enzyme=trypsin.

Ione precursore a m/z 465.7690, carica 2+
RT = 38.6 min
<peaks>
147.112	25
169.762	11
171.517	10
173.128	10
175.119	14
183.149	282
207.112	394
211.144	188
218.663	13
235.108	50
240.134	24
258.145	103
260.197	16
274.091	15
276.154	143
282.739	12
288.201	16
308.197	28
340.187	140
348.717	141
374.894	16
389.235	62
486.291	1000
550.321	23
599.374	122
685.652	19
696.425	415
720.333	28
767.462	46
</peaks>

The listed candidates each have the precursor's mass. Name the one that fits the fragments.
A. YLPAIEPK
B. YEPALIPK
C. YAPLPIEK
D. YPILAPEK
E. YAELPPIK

C.

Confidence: confident
Annotated peaks: 147.11 [y1], 276.15 [y2], 389.24 [y3], 486.29 [y4], 599.37 [y5], 696.43 [y6], 348.72 [y6++], 767.46 [y7], 235.11 [b2], 258.15 [y2-H2O], 207.11 [a2], 183.15 [internal PL-CO], 211.14 [internal PL], 308.20 [internal PLP], 340.19 [internal PIE], 550.32 [internal PLPIE]